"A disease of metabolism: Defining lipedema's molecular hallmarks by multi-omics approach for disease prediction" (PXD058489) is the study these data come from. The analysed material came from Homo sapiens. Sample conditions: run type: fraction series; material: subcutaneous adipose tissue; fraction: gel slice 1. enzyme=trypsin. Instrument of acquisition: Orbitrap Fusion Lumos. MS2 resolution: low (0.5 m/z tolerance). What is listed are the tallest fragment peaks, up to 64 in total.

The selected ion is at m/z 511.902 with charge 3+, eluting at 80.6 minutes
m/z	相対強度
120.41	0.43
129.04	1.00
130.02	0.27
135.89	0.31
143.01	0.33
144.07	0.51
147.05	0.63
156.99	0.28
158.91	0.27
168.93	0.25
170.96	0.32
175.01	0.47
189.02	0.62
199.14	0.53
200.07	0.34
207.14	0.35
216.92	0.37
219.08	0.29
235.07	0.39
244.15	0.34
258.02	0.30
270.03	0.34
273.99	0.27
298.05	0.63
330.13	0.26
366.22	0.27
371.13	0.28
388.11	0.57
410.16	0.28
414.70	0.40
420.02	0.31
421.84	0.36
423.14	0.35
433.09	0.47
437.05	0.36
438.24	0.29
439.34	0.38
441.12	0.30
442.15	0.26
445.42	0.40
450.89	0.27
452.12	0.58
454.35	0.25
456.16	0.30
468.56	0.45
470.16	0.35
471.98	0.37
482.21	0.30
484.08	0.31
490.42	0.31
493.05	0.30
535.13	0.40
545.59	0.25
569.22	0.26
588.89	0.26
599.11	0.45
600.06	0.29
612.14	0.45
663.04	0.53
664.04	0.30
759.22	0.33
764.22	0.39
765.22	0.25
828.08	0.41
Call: DTVFSGVTGAM[+15.9949]SM[+15.9949]AK (confidence 0.90)
Elemental formula: C63H104N16O24S2 | Calculated monoisotopic mass: 1532.6851 Da | Explained intensity: 15% | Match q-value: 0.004 | Source protein: Perilipin-4 (PLIN4, Q96Q06) | Protein positions: 995-1009 | Organism: Homo sapiens | Precursor neutral mass: 1532.684 Da
Marked peaks:
147.05 → y1
452.12 → y4
599.11 → y5
414.70 → y8^2
216.92 → b2
433.09 → b9^2
189.02 → a2